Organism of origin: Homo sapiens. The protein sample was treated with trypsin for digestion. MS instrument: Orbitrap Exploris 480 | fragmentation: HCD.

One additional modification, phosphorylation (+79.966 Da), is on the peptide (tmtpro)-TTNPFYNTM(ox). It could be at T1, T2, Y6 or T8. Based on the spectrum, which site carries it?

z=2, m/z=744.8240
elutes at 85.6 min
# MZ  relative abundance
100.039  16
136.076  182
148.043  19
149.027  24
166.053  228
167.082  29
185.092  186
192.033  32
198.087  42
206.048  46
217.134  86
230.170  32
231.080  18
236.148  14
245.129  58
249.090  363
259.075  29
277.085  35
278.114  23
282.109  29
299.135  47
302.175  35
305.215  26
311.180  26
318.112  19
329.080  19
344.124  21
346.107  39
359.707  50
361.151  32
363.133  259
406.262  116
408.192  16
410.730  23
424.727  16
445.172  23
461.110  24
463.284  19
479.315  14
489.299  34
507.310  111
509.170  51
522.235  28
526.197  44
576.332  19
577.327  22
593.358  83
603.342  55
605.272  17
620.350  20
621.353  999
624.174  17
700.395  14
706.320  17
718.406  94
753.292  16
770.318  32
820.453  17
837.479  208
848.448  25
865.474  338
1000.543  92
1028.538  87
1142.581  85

The modification is assigned to T8: (tmtpro)-TTNPFYNT(ph)M(ox). On the basis of y3 at 461.110, b6 at 1028.538 and b7 at 1142.581, the site that fits is T8, not Y6. Evidence: b2 at 507.310, b3 at 621.353 and b5 at 865.474. Fits T8. Does not fit T2. b1 at 406.262, b3 at 621.353 and b5 at 865.474 can be matched with the modification on T8, but not with it on T1.

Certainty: 0.99
Peak identities:
b3	621.353
y2-H3PO4	249.090
b5	865.474
y3-H3PO4	363.133
y1	166.053
a5	837.479
imm Y	136.076
b1	406.262
b2	507.310
b4	718.406
a6	1000.543
b6	1028.538
int(PF-CO)	217.134
b7	1142.581
a3	593.358
int(PF)	245.129
b3-H2O	603.342
y4-H3PO4	526.197
b2-H2O	489.299
y6-H3PO4	770.318
int(NPFY)	522.235
cleaved tag	305.215
b5-NH3	848.448
y3	461.110
int(YN)	278.114
y1-H2O	148.043
y4	624.174
int(PFY)	408.192
b4-H2O	700.395
a2	479.315